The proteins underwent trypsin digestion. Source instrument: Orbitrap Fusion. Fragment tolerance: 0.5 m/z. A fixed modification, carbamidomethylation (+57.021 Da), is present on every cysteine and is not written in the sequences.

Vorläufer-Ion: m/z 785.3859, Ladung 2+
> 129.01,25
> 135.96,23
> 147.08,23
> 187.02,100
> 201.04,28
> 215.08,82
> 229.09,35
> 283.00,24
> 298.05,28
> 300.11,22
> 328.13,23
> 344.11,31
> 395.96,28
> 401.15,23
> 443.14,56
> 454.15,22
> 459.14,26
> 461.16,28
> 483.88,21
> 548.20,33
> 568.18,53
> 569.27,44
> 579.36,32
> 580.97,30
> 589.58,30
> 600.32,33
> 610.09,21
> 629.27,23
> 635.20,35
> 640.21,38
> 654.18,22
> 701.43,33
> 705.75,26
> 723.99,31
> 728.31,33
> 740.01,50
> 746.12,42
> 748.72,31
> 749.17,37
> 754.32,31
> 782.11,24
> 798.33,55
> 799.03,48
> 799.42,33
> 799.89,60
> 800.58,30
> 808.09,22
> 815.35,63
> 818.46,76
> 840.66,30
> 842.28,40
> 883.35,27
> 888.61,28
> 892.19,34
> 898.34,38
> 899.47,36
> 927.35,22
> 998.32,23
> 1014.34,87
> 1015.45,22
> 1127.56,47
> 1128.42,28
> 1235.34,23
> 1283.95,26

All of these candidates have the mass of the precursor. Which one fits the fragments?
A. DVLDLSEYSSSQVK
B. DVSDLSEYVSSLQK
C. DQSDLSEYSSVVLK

Answer A: DVLDLSEYSSSQVK. Matched fragment ions of the b and y series: 12 for A, 5 for B and 2 for C.

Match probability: 99%
Marked peaks: 129.01: y1-H2O+, 135.96: Imm-Y, 147.08: y1+, 187.02: a2+, 215.08: b2+, 300.11: a3+, 328.13: b3+, 443.14: b4+, 461.16: y4+, 548.20: y5+, 635.20: y6+, 728.31: y13++, 754.32: b7-H2O+, 798.33: y7+, 927.35: y8+, 1014.34: y9+, 1015.45: y9+ iso1, 1127.56: y10+, 1128.42: y10+ iso1